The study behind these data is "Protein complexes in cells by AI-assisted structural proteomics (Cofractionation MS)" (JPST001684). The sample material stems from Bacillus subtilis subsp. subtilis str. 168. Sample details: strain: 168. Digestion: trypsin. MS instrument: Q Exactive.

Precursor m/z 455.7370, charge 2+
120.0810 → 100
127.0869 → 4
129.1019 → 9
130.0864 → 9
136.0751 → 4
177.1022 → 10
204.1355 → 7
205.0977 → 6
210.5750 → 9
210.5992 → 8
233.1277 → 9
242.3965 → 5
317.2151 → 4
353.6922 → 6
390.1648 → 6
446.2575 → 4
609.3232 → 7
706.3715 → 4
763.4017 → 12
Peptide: FGPYELGK
Reliability: 99%
Formula: C44H63N9O12 | Precursor mass error: -0.2 ppm | Explained intensity: 84% | Protein's organism: Bacillus subtilis | Measured neutral mass: 909.459 Da | Order taken from the database: G7-K8
What each peak is:
204.14 → y2
317.22 → y3
446.26 → y4
609.32 → y5
706.37 → y6
353.69 → y6(2+)
763.40 → y7
205.10 → b2
129.10 → y1-H2O
130.09 → y1-NH3
177.10 → a2
390.16 → int(PYE)
120.08 → F immonium
136.08 → Y immonium